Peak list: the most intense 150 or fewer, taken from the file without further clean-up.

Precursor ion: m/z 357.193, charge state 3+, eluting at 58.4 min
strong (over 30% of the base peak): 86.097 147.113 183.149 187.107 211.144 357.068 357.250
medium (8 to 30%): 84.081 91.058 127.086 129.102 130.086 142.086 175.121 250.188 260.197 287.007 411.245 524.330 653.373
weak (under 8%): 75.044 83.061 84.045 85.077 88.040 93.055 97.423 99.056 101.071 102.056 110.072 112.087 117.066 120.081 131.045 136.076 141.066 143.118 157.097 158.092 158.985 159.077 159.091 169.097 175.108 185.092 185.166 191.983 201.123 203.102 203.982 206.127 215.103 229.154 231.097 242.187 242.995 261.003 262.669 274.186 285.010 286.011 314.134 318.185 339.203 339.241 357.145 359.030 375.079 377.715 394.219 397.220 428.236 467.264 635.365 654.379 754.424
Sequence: DVTTELHVR
Reliability: secure
Modifications: none
Molecular formula: C45H76N14O16
Calculated monoisotopic mass: 1068.5564 Da
Backbone bonds with an ion: 7 of 8
Protein: AHNAK nucleoprotein 2 (Ahnak2, A0A7N9VR94)
Residues: 2823-2831
Taxon: Mus musculus
Precursor neutral mass: 1068.557 Da
Ion assignments:
ion	m/z
y1	175.121
y2	274.186
y3	411.245
y3²⁺	206.127
y4	524.330
y4²⁺	262.669
y5	653.373
y6	754.424
y6²⁺	377.715
y7²⁺	428.236
b2	215.103
y1-NH3	158.092
y3-NH3	394.219
y5-H2O	635.365
y5-H2O²⁺	318.185
a1	88.040
a2	187.107
imm E-H2O	84.045
imm L/I	86.097
imm E	102.056
imm H	110.072
imm R-NH3	112.087
y5 13C	654.379

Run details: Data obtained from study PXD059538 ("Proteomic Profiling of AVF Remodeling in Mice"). Sample origin: Mus musculus. Recorded for this sample: material: inferior vena cava tissue; time: postoperative day 7. Enzyme used for proteolysis: trypsin. Source instrument: Q Exactive HF.